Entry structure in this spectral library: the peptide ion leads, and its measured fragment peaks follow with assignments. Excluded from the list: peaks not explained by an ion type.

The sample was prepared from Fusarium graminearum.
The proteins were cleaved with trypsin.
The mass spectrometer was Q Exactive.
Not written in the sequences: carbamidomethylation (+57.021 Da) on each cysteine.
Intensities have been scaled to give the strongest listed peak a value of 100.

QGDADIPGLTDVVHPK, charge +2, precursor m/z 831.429
1) 129.103[4.29] (y(1)-H2O)
2) 130.086[2.87] (y(1)-NH3)
3) 147.113[5.85] (y(1))
4) 235.119[6.22] (HP internal)
5) 244.166[12.01] (y(2))
6) 283.102[4.21] (b(3)-H2O)
7) 284.088[9.12] (b(3)-NH3)
8) 301.115[7.92] (b(3))
9) 302.100[5.41] (DAD internal)
10) 326.172[3.97] (DIP internal)
11) 354.141[4.11] (b(4)-H2O)
12) 355.124[14.22] (b(4)-NH3)
13) 359.121[4.17] (GDAD internal)
14) 381.226[12.77] (y(3))
15) 469.170[18.42] (b(5)-H2O)
16) 470.153[27.42] (b(5)-NH3)
17) 480.293[3.50] (y(4))
18) 484.240[5.25] (PGLTD internal)
19) 487.179[16.82] (b(5))
20) 531.803[6.51] (y(10)++)
21) 572.265[6.41] (a(6))
22) 579.364[3.81] (y(5))
23) 582.256[5.82] (b(6)-H2O)
24) 600.265[7.05] (b(6))
25) 795.439[4.15] (y(7))
26) 822.422[4.42] (precursor-H2O++)
27) 965.538[6.17] (y(9))
28) 1044.582[3.40] (y(10)-H2O)
29) 1062.597[100.00] (y(10))
30) 1175.676[5.43] (y(11))
Assignment confidence: 0.99

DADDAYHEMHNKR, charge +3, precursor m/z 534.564
1) 136.076[15.08] (Y immonium)
2) 159.077[100.00] (a(2))
3) 175.120[24.74] (y(1))
4) 187.072[34.55] (b(2))
5) 231.062[12.23] (DD internal)
6) 249.100[2.81] (HE-H2O internal)
7) 267.109[6.66] (HE internal)
8) 273.135[4.01] (YH-CO internal)
9) 301.131[9.58] (YH internal)
10) 302.099[20.21] (b(3))
11) 303.215[6.14] (y(2))
12) 343.181[2.91] (y(5)++)
13) 372.171[4.41] (AYH internal)
14) 398.699[4.08] (y(6)-H2O++)
15) 400.231[4.12] (y(3)-NH3)
16) 407.704[3.28] (y(6)++)
17) 417.127[3.59] (b(4))
18) 417.259[12.84] (y(3))
19) 430.172[3.83] (YHE internal)
20) 467.724[3.53] (y(7)-NH3++)
21) 476.234[51.42] (y(7)++)
22) 487.194[2.70] (DAYH internal)
23) 501.210[3.26] (AYHE internal)
24) 554.317[22.71] (y(4))
25) 557.766[22.85] (y(8)++)
26) 593.285[29.61] (y(9)++)
27) 641.790[2.94] (y(10)-H2O++)
28) 642.288[4.18] (y(10)-NH3++)
29) 650.798[29.10] (y(10)++)
30) 668.335[2.98] (y(5)-NH3)
31) 685.359[40.19] (y(5))
32) 699.306[7.81] (y(11)-H2O++)
33) 699.803[9.34] (y(11)-NH3++)
34) 708.312[58.30] (y(11)++)
35) 743.833[4.50] (y(12)++)
36) 796.393[4.64] (y(6)-H2O)
37) 797.382[6.51] (y(6)-NH3)
38) 814.401[51.03] (y(6))
39) 934.431[2.86] (y(7)-NH3)
40) 951.460[30.62] (y(7))
41) 1114.533[4.06] (y(8))
Assignment confidence: 0.99

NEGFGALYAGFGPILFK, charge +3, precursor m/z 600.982
1) 127.087[3.36] (GP-CO internal)
2) 129.103[4.56] (y(1)-H2O)
3) 130.086[4.31] (y(1)-NH3)
4) 136.076[100.00] (Y immonium)
5) 147.113[8.41] (y(1))
6) 155.082[6.38] (GP internal)
7) 177.103[12.56] (GF-CO internal)
8) 183.150[11.99] (PI-CO internal)
9) 205.098[6.92] (GF internal)
10) 207.114[8.51] (YA-CO internal)
11) 211.144[4.61] (PI internal)
12) 216.098[6.47] (a(2))
13) 226.083[4.83] (b(2)-H2O)
14) 235.108[5.62] (YA internal)
15) 244.093[12.40] (b(2))
16) 262.121[7.35] (GFG internal)
17) 268.166[10.31] (GPI internal)
18) 294.182[20.76] (y(2))
19) 301.115[7.92] (b(3))
20) 309.206[6.71] (y(5)++)
21) 324.229[7.40] (PIL internal)
22) 333.157[4.14] (GFGA internal)
23) 381.253[5.27] (GPIL internal)
24) 407.266[16.85] (y(3))
25) 415.236[3.30] (FGPI internal)
26) 488.183[4.03] (b(5)-NH3)
27) 559.217[16.99] (b(6)-NH3)
28) 576.242[10.76] (b(6))
29) 617.406[14.86] (y(5))
30) 661.332[5.68] (a(7))
31) 671.315[6.93] (b(7)-H2O)
32) 672.302[23.57] (b(7)-NH3)
33) 674.425[41.38] (y(6))
34) 689.331[10.35] (b(7))
35) 821.489[12.10] (y(7))
36) 878.517[40.55] (y(8))
37) 949.555[27.32] (y(9))
38) 1112.616[5.05] (y(10))
39) 1113.619[5.13] (y(10) isotope)
Assignment confidence: 0.99

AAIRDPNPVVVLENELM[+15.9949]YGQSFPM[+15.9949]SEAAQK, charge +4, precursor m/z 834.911
1) 244.094[5.92] (EN internal)
2) 258.146[6.04] (y(2)-NH3)
3) 275.171[3.17] (y(2))
4) 346.209[6.22] (y(3))
5) 357.177[6.73] (LEN internal)
6) 369.697[12.63] (b(7)++)
7) 407.209[4.63] (y(8)-CH4SO++)
8) 417.247[10.27] (y(4))
9) 418.224[26.61] (b(8)++)
10) 439.208[33.08] (y(8)++)
11) 459.245[5.15] (b(9)-NH3++)
12) 461.172[3.98] (PM[+15.9949]SE internal)
13) 467.760[36.96] (b(9)++)
14) 504.212[5.23] (NELM[+15.9949] internal)
15) 512.740[5.22] (y(9)++)
16) 517.295[29.54] (b(10)++)
17) 527.295[8.02] (b(5))
18) 532.209[5.62] (PM[+15.9949]SEA internal)
19) 546.289[5.24] (y(5))
20) 566.829[8.83] (b(11)++)
21) 603.247[5.73] (PM[+15.9949]SEAA internal)
22) 623.367[3.55] (b(12)++)
23) 633.326[11.15] (y(6))
24) 710.392[4.72] (a(7))
25) 716.359[3.68] (y(7)-CH4SO)
26) 721.365[3.50] (b(7)-NH3)
27) 738.391[100.00] (b(7))
28) 780.357[5.39] (y(7))
29) 809.435[6.68] (b(15)++)
30) 813.411[37.96] (y(8)-CH4SO)
31) 877.410[82.13] (y(8))
32) 906.521[5.18] (a(9))
33) 934.513[20.75] (b(9))
34) 960.480[5.74] (y(9)-CH4SO)
35) 1005.587[6.56] (a(10))
36) 1024.479[14.20] (y(9))
37) 1033.584[28.66] (b(10))
38) 1047.513[7.86] (y(10)-CH4SO)
39) 1104.651[4.44] (a(11))
40) 1111.509[15.64] (y(10))
41) 1132.652[20.56] (b(11))
42) 1245.725[4.63] (b(12))
43) 1296.593[10.42] (y(12))
44) 1374.779[4.64] (b(13))
45) 1606.698[3.32] (y(14))
Assignment confidence: 0.99

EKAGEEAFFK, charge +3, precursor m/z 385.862
1) 84.045[53.76] (E-H2O immonium)
2) 84.082[46.83] (K-NH3 immonium)
3) 102.056[51.46] (a(1))
4) 120.081[100.00] (F immonium)
5) 129.066[5.86] (AG internal)
6) 129.103[46.61] (y(1)-H2O)
7) 130.087[25.05] (y(1)-NH3)
8) 147.113[47.68] (y(1))
9) 187.072[4.19] (GE internal)
10) 191.119[8.58] (AF-CO internal)
11) 201.087[2.99] (EA internal)
12) 219.113[8.12] (AF internal)
13) 221.129[5.87] (y(3)++)
14) 240.135[15.53] (b(2)-H2O)
15) 249.122[3.30] (b(5)-H2O++)
16) 258.108[3.11] (AGE internal)
17) 258.146[3.36] (b(2))
18) 267.150[15.52] (FF-CO internal)
19) 276.173[7.37] (y(2)-H2O)
20) 294.182[48.88] (y(2))
21) 295.145[2.96] (FF internal)
22) 311.172[9.89] (b(3)-H2O)
23) 368.194[25.93] (b(4)-H2O)
24) 441.251[25.12] (y(3))
25) 497.236[10.61] (b(5)-H2O)
26) 512.289[17.53] (y(4))
27) 623.322[6.91] (y(5)-H2O)
28) 626.279[4.41] (b(6)-H2O)
29) 641.332[5.62] (y(5))
Assignment confidence: 0.99

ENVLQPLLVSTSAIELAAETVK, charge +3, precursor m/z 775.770
1) 183.150[22.23] (PL-CO internal)
2) 211.145[34.16] (PL internal)
3) 226.083[22.00] (b(2)-H2O)
4) 242.150[21.61] (LQ internal)
5) 244.093[63.82] (b(2))
6) 324.230[30.25] (PLL internal)
7) 325.152[61.13] (b(3)-H2O)
8) 343.161[63.87] (b(3))
9) 347.228[14.56] (y(3))
10) 423.298[29.22] (PLLV internal)
11) 438.235[32.10] (b(4)-H2O)
12) 456.243[20.37] (b(4))
13) 476.275[30.76] (y(4))
14) 547.314[74.32] (y(5))
15) 584.305[43.21] (b(5))
16) 618.350[84.08] (y(6))
17) 731.431[58.98] (y(7))
18) 794.442[22.84] (b(7))
19) 860.471[100.00] (y(8))
20) 907.538[29.74] (b(8))
21) 927.035[16.85] (y(18)-NH3++)
22) 973.558[62.70] (y(9))
23) 1006.594[23.46] (b(9))
24) 1044.599[30.47] (y(10))
25) 1131.622[51.27] (y(11))
26) 1319.709[40.19] (y(13))
Assignment confidence: 0.99